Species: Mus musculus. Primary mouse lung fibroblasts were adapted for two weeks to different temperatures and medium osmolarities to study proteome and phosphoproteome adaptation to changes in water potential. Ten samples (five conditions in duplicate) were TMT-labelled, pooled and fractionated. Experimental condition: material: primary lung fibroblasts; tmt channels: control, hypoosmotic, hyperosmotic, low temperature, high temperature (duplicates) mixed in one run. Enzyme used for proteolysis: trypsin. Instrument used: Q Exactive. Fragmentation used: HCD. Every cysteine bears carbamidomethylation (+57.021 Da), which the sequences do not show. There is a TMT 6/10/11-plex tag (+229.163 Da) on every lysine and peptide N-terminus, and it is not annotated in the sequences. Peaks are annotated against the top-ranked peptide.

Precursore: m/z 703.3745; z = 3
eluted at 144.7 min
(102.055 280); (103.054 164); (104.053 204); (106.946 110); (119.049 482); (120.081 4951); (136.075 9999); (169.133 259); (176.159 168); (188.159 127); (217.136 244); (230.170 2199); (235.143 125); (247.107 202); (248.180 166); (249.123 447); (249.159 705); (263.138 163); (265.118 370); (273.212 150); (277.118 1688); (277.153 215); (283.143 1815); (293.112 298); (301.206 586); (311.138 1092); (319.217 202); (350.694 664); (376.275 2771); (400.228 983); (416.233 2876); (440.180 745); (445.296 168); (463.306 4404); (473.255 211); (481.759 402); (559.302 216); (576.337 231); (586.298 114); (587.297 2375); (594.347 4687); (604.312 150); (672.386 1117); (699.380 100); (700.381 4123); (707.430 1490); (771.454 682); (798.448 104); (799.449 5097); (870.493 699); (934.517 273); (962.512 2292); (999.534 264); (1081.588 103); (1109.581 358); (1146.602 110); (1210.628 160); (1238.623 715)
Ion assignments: 376.275 (y1), 463.306 (y2), 594.347 (y3), 707.430 (y4), 870.493 (y5), 999.534 (y6), 1146.602 (y7), 301.206 (b1), 416.233 (b2), 473.255 (b3), 587.297 (b4), 700.381 (b5), 799.449 (b6), 962.512 (b7), 1109.581 (b8), 1238.623 (b9), 445.296 (y2-H2O), 576.337 (y3-H2O), 273.212 (a1), 559.302 (a4), 672.386 (a5), 771.454 (a6), 934.517 (a7), 1081.588 (a8), 1210.628 (a9), 235.143 (int(VY-CO)), 249.123 (int(FE-CO)), 249.159 (int(YI-CO)), 263.138 (int(VY)), 265.118 (int(EY-CO)), 277.118 (int(FE)), 277.153 (int(YI)), 283.143 (int(YF-CO)), 293.112 (int(EY)), 311.138 (int(YF)), 440.180 (int(YFE)), 102.055 (immonium E), 104.053 (immonium M), 120.081 (immonium F), 136.075 (immonium Y), 230.170 (whole tag)
Likeliest peptide: AN(+0.98)GNLVYFEYIMSK
Probability: 0.99
Elemental formula: C92[13C]8H152N18[15N]2O27S
Monoisotopic mass: 2107.1066 Da
Precursor error: -2.3 ppm
Intensity explained: 93%
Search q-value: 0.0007
Organism: Mus musculus
Measured neutral mass: 2107.102 Da
Stretches of unproven order: none